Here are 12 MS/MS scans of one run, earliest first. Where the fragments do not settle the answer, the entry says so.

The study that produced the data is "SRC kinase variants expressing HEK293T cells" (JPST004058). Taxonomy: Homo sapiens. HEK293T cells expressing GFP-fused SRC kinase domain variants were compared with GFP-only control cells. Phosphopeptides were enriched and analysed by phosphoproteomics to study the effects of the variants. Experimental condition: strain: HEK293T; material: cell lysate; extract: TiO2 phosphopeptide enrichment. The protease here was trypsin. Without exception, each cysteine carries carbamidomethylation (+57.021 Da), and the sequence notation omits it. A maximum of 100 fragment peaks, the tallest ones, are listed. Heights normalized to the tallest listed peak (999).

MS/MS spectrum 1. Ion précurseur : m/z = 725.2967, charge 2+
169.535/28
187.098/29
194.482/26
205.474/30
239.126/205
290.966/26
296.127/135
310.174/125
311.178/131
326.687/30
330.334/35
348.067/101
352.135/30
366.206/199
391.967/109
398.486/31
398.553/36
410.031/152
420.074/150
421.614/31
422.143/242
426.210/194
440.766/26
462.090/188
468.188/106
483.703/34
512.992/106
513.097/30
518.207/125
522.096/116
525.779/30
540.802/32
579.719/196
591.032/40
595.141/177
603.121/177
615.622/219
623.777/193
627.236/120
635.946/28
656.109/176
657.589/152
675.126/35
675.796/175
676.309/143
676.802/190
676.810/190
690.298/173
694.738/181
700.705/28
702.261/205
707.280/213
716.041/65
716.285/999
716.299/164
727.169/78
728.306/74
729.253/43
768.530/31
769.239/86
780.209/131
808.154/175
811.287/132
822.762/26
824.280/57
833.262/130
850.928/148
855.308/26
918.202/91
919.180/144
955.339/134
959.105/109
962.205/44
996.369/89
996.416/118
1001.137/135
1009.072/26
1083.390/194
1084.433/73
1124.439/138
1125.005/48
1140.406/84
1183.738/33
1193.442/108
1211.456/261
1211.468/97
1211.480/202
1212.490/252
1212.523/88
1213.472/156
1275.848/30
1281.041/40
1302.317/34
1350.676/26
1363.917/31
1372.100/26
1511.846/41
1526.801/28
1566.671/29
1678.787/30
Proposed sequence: THSQGGY(ph)GSQGYK
How sure: 0.99
Could also be: none
Elemental formula: C58H85N18O24P
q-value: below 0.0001
Organism: Homo sapiens
Order taken from the database: T1-H2, G5-Y7, G8-S9, Y12-K13
Matched peaks: 716.285 parent-H2O²⁺; 1083.390 b10; 676.810 parent-H3PO4²⁺+i; 676.309 parent-H3PO4²⁺; 1124.439 y10; 955.339 b9; 811.287 b7; 310.174 y2; 1193.442 y11-H2O; 1211.468 y11; 996.369 y9; 1140.406 b11

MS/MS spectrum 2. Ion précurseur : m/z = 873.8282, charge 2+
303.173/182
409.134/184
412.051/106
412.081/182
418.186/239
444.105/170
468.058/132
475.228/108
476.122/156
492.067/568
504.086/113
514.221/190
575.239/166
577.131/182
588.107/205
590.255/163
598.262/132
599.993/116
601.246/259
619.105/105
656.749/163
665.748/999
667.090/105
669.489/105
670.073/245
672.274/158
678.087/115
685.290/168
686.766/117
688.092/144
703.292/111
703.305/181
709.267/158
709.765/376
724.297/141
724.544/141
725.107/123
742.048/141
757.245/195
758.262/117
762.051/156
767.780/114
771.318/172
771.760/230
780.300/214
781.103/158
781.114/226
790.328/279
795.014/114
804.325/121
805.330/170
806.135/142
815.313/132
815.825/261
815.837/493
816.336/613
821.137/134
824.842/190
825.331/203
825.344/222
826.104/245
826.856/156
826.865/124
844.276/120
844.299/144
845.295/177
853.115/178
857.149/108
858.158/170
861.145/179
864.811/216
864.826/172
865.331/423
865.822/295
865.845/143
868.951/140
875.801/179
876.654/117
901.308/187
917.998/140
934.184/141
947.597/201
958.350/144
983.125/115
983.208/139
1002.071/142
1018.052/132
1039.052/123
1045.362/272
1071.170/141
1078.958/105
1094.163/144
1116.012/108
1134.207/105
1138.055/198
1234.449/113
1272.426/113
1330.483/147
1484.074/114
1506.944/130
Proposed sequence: VDDSPSTSGGSS(ph)DGDQR
How sure: 0.80
Could also be: VDDSPSTSGGS(ph)SDGDQR (0.15)
Organism: Homo sapiens
Matched peaks under the best match: 665.748 y13²⁺; 1045.362 y10; 601.246 b6; 825.344 parent-H3PO4²⁺+i; 757.245 y6; 514.221 b5; 824.842 parent-H3PO4²⁺; 901.308 y8; 303.173 y2; 771.318 b8-H2O; 864.826 parent-H2O²⁺; 590.255 y5; 656.749 y13-H2O²⁺; 709.267 y14²⁺; 1330.483 y13; 844.276 y7; 758.262 y15-NH3²⁺; 1272.426 b13; 475.228 y4

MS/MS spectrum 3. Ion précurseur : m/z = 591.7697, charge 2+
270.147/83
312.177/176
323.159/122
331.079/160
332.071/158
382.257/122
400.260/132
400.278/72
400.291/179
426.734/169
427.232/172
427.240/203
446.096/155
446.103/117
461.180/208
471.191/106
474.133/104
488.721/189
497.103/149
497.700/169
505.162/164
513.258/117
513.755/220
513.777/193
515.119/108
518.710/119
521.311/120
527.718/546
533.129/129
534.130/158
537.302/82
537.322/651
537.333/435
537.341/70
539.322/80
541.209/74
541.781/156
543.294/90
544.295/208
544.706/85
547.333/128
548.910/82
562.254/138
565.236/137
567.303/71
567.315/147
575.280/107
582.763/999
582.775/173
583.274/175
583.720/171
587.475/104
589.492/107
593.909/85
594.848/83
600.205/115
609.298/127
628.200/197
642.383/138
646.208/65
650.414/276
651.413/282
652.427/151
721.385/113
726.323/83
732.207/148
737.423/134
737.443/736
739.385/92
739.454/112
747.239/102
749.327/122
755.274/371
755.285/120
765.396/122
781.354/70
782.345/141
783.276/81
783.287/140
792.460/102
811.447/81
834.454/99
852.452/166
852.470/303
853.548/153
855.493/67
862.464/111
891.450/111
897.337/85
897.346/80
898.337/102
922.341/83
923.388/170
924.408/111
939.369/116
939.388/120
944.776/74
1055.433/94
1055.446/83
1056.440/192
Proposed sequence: SY(ph)DSLHRPK
How sure: 0.98
Could also be: none
Elemental formula: C48H76N15O18P
Organism: Homo sapiens
Order taken from the database: S1-Y2
Matched peaks: 582.763 parent-H2O²⁺; 737.443 y6; 537.322 y4; 755.274 a6; 852.470 y7; 650.414 y5; 461.180 b7-H2O²⁺; 628.200 b5-H2O; 427.232 y7²⁺+i; 426.734 y7²⁺; 446.096 b3; 400.260 y3; 533.129 b4; 382.257 y3-H2O; 518.710 b8²⁺; 939.369 b7; 515.119 b4-H2O; 834.454 y7-H2O; 922.341 b7-NH3; 783.276 b6; 646.208 b5

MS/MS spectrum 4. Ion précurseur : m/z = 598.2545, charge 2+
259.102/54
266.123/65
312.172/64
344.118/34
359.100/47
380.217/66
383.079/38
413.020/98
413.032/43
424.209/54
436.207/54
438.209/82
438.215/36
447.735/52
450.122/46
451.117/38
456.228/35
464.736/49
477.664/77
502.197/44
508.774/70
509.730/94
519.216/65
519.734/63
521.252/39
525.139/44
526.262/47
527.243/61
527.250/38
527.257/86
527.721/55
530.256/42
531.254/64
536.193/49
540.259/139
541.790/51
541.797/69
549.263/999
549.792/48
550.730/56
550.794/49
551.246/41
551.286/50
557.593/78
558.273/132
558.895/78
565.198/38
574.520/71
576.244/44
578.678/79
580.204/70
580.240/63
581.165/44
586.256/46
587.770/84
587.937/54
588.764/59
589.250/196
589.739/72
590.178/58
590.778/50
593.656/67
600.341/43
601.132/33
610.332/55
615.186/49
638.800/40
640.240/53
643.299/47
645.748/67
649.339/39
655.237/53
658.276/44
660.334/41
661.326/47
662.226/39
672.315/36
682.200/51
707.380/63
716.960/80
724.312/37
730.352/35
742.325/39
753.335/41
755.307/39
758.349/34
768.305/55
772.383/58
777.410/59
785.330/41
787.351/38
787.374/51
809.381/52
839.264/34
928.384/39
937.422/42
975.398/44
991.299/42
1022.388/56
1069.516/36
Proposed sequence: (pyro)-QRTS(ph)GSGFHR
How sure: 0.55
Could also be: (pyro)-QRTSGS(ph)GFHR (0.20); (pyro)-QRT(ph)SGSGFHR (0.15)
Organism: Homo sapiens
Matched peaks under the best match: 549.263 parent-H3PO4²⁺; 589.250 parent-H2O²⁺; 438.209 b4-H3PO4; 589.739 parent-NH3²⁺; 312.172 y2; 536.193 b4; 643.299 y6-NH3; 502.197 b9-H2O²⁺; 660.334 y6; 662.226 b6-H2O; 928.384 y8

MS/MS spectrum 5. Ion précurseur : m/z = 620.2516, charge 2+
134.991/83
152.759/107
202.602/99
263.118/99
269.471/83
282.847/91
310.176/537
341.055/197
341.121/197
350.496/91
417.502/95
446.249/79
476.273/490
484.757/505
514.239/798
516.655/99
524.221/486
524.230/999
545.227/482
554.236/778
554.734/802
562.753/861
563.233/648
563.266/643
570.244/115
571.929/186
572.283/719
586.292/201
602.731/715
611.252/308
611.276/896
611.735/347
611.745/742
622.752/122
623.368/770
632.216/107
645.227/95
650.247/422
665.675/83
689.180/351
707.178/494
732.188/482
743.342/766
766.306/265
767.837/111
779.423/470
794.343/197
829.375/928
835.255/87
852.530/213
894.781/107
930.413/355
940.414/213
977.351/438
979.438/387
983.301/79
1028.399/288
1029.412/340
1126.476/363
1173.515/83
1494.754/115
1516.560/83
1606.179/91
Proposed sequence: NPTS(ph)SSEFYK
How sure: 0.35
Could also be: NPTSS(ph)SEFYK (0.35); NPTSSS(ph)EFYK (0.25)
Organism: Homo sapiens
Matched peaks under the best match: 829.375 y7-H3PO4; 514.239 y9-H3PO4²⁺; 563.233 y9²⁺; 310.176 y2; 930.413 y8-H3PO4; 611.735 parent-NH3²⁺; 611.252 parent-H2O²⁺; 1028.399 y8; 586.292 y4

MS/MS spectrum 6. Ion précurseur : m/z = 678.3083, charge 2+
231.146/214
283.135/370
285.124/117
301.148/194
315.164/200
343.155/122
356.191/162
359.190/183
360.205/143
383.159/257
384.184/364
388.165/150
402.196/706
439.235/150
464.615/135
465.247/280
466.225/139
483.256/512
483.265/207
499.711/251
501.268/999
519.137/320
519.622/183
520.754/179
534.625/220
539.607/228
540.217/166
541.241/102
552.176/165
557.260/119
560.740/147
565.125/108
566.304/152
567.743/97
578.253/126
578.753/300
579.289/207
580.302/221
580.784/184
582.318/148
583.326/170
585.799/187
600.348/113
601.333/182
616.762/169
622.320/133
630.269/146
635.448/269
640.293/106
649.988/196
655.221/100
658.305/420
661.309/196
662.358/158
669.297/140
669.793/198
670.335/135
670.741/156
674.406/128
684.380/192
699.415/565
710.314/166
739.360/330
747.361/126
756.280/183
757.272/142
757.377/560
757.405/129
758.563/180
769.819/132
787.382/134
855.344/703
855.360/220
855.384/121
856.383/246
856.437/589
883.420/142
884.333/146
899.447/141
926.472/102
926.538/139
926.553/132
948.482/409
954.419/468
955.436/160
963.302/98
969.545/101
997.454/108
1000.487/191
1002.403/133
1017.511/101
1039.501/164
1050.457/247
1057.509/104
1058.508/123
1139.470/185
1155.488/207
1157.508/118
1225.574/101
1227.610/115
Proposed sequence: SLNSVVTS(ph)EPDK
How sure: 0.95
Could also be: none
Elemental formula: C53H91N14O25P
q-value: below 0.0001
Organism: Homo sapiens
Order taken from the database: S1-L2, S8-E9, P10-K12
Matched peaks: 501.268 b5; 402.196 b4; 855.344 y7; 856.437 y8-H3PO4; 757.377 y7-H3PO4; 483.256 b5-H2O; 954.419 y8; 658.305 y6-H3PO4; 384.184 b4-H2O; 1155.488 y10; 315.164 b3; 669.793 parent-NH3²⁺; 301.148 int NSV; 585.799 y11-H3PO4²⁺; 359.190 y3; 756.280 y6; 582.318 b6-H2O; 899.447 b9-H3PO4; 669.297 parent-H2O²⁺; 578.253 y10²⁺; 1058.508 y10-H3PO4+i; 557.260 y5-H3PO4; 1057.509 y10-H3PO4; 655.221 y5

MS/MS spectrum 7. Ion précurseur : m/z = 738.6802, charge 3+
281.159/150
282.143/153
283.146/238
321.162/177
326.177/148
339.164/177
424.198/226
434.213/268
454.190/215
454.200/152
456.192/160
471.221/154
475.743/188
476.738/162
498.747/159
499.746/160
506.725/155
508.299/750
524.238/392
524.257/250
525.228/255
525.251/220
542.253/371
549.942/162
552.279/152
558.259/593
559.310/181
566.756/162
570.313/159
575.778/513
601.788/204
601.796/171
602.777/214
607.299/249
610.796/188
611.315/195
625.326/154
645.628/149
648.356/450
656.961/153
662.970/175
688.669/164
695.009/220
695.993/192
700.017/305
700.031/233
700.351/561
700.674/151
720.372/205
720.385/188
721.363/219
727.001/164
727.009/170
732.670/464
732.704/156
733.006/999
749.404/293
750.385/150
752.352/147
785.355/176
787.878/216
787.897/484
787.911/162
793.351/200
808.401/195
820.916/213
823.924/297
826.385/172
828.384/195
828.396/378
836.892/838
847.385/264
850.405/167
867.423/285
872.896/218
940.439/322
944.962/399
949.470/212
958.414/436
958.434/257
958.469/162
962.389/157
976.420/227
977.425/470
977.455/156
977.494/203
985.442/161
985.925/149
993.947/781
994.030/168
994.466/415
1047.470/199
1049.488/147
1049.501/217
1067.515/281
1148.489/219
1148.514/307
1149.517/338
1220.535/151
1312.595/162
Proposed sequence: QVAGDAPVEQATAETAS(ph)PVHR
How sure: 0.98
Could also be: none
Elemental formula: C89H145N28O36P
Organism: Homo sapiens
Order taken from the database: G4-D5, P7-E9, Q10-A11, T15-S17, P18-R21
Matched peaks: 733.006 parent-NH3³⁺; 836.892 y15²⁺; 993.947 y19²⁺; 508.299 y4; 787.897 y15-H3PO4²⁺; 732.670 parent-H2O³⁺; 648.356 y6-H3PO4; 958.414 y8-H2O; 944.962 y19-H3PO4²⁺; 524.238 y9²⁺; 542.253 b6; 1149.517 y10+i; 1148.514 y10; 749.404 y7-H3PO4; 867.423 b9; 847.385 y7; 958.434 y18²⁺; 525.228 b6-NH3; 976.420 y8; 424.198 y7²⁺; 721.363 b8-NH3; 454.190 b5-NH3; 949.470 y9-H3PO4; 720.372 b8-H2O; 1047.470 y9; 828.384 y15-NH3²⁺; 695.993 y20³⁺; 339.164 b4-NH3; 662.970 y19³⁺; 850.405 b9-NH3; 985.442 y19-NH3²⁺; 977.455 b10-H2O; 471.221 b5; 625.326 y12-H3PO4²⁺; 282.143 b3-NH3; 281.159 b3-H2O; 1049.488 b11-NH3

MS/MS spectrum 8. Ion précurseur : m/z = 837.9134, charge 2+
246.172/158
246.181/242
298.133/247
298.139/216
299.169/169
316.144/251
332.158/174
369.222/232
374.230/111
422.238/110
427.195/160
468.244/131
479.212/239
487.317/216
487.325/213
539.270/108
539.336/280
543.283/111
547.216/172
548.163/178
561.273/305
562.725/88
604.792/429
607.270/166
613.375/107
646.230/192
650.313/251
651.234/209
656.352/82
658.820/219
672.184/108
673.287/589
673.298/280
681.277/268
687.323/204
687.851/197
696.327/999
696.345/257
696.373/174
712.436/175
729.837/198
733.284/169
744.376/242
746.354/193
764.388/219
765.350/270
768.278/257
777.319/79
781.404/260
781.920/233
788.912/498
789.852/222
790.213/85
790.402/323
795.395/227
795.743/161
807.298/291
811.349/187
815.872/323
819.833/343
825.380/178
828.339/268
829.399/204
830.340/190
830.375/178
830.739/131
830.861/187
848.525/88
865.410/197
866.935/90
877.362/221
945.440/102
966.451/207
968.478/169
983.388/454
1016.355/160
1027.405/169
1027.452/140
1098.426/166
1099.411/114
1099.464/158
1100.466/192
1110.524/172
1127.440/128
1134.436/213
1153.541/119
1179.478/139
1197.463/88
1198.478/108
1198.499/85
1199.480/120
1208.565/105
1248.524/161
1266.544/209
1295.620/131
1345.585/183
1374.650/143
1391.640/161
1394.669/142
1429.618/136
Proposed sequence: SPVPSPGSSS(ph)PQLQVK
How sure: 0.60
Could also be: SPVPSPGSS(ph)SPQLQVK (0.20)
Organism: Homo sapiens
Matched peaks under the best match: 696.327 y13²⁺; 788.912 parent-H3PO4²⁺; 246.181 y2; 487.325 y4; 966.451 y8; 687.323 y13-H2O²⁺; 829.399 parent-NH3²⁺; 865.410 b10-H3PO4; 712.436 y6; 1110.524 y10; 1391.640 y13; 1374.650 y13-NH3; 1429.618 b14; 468.244 b5

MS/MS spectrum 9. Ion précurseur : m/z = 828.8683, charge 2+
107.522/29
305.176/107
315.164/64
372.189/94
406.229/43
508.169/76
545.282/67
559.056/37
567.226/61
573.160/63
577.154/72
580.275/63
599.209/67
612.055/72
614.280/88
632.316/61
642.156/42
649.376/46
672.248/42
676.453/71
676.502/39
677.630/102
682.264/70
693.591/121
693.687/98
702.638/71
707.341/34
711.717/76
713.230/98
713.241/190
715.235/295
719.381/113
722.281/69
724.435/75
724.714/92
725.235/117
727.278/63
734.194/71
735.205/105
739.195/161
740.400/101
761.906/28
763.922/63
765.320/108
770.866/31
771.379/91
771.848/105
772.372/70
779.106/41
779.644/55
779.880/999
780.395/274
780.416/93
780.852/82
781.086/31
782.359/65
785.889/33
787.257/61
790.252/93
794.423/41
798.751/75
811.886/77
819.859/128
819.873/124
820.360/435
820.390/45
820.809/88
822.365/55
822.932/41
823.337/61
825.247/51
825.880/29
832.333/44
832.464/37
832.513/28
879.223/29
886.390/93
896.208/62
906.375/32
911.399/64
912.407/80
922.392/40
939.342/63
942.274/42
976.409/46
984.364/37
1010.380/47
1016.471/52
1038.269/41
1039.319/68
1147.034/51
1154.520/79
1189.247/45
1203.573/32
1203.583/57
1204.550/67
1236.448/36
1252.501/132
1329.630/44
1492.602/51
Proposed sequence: KTGS(ph)Y(ph)GALAEITASK
How sure: 0.60
Could also be: KT(ph)GSY(ph)GALAEITASK (0.30); KT(ph)GS(ph)YGALAEITASK (0.05)
Organism: Homo sapiens
Matched peaks under the best match: 779.880 parent-H3PO4²⁺; 820.360 parent-NH3²⁺; 819.859 parent-H2O²⁺; 719.381 y7; 305.176 y3; 599.209 b5-H3PO4; 911.399 b9-H3PO4; 727.278 b7-H3PO4; 1492.602 b14-H2O; 825.247 b7; 406.229 y4; 832.464 y8; 1203.573 y11

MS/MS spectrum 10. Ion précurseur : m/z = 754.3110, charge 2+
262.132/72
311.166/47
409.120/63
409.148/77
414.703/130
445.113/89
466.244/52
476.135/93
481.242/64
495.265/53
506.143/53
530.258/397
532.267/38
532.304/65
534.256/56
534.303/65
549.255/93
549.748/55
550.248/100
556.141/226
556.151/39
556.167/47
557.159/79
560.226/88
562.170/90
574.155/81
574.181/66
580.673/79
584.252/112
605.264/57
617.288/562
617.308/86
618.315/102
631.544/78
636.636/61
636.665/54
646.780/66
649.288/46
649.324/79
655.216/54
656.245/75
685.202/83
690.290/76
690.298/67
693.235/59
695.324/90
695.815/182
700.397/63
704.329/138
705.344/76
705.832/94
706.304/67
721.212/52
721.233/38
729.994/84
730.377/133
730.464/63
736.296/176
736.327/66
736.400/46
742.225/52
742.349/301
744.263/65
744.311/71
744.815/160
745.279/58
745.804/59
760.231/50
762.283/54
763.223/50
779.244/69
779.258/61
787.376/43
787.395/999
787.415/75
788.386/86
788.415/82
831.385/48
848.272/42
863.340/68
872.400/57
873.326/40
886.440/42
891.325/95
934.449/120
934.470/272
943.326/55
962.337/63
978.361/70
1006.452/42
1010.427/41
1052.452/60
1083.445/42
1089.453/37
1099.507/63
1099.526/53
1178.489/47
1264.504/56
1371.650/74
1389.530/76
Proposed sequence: ESNY(ph)FGLSPEER
How sure: 0.75
Could also be: ES(ph)NYFGLSPEER (0.15)
Organism: Homo sapiens
Matched peaks under the best match: 787.395 y7; 617.288 y5; 530.258 y4; 934.470 y8; 556.141 b4-H2O; 730.377 y6; 891.325 b7; 562.170 int NY(ph)FG; 445.113 int SNY(ph); 574.155 b4; 978.361 b8; 863.340 a7; 745.804 parent-NH3²⁺; 760.231 b6-H2O; 873.326 b7-H2O; 721.233 b5

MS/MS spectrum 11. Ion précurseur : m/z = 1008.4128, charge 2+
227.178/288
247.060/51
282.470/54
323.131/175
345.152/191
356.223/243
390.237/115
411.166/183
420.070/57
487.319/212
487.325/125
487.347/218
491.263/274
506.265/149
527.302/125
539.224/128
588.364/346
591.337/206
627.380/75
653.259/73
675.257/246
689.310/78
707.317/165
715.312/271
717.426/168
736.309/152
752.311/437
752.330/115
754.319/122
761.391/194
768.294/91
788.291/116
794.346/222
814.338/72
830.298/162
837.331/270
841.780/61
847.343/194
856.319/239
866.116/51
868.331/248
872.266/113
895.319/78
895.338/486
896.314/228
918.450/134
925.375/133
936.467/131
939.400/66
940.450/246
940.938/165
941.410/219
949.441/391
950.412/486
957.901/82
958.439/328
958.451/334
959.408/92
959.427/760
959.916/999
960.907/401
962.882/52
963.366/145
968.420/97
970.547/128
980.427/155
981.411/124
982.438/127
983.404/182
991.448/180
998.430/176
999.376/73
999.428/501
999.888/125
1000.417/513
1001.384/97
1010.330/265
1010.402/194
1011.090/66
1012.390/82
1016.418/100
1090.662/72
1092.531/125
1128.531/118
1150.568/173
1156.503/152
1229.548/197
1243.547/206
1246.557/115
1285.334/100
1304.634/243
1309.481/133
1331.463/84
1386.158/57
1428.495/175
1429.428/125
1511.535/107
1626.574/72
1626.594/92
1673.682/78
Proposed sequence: IIYDSDS(ph)ES(ph)EETLQVK
How sure: 0.70
Could also be: IIYDS(ph)DSES(ph)EETLQVK (0.05); IIYDSDSES(ph)EET(ph)LQVK (0.05)
Organism: Homo sapiens
Matched peaks under the best match: 959.427 parent-H3PO4²⁺; 588.364 y5; 227.178 b2; 856.319 b7-H2O; 717.426 y6; 707.317 b6; 1309.481 y10; 487.325 y4; 999.888 parent-NH3²⁺; 390.237 b3; 1511.535 y12; 689.310 b6-H2O; 895.319 y14²⁺; 1626.574 y13

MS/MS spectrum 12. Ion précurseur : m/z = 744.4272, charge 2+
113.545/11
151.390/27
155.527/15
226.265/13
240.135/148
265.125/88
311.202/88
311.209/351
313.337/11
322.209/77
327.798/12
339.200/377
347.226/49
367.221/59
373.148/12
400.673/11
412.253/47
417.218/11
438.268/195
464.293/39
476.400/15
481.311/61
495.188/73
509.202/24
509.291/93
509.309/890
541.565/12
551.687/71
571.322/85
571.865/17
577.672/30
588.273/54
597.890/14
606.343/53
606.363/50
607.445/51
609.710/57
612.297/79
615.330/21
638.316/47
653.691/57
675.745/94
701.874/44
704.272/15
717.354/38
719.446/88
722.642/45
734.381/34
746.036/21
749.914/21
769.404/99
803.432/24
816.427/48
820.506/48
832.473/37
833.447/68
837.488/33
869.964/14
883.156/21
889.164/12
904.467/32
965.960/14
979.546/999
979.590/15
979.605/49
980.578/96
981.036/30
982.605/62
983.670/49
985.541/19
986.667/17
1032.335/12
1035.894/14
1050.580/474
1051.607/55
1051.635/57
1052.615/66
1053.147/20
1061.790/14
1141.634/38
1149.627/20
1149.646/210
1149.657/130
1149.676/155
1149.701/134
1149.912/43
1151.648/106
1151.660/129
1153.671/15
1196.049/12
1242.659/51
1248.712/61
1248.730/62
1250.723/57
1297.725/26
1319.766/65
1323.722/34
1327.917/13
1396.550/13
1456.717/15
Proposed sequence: (pyro)-QVKIGDFGLVTSLK
How sure: 0.30
Could also be: none
Matched peaks: 979.546 y9; 509.309 b5; 339.200 b3; 311.209 a3; 1149.646 y11; 571.322 b11²⁺; 481.311 a5; 347.226 y3; 1141.634 b11; 1323.722 b13-H2O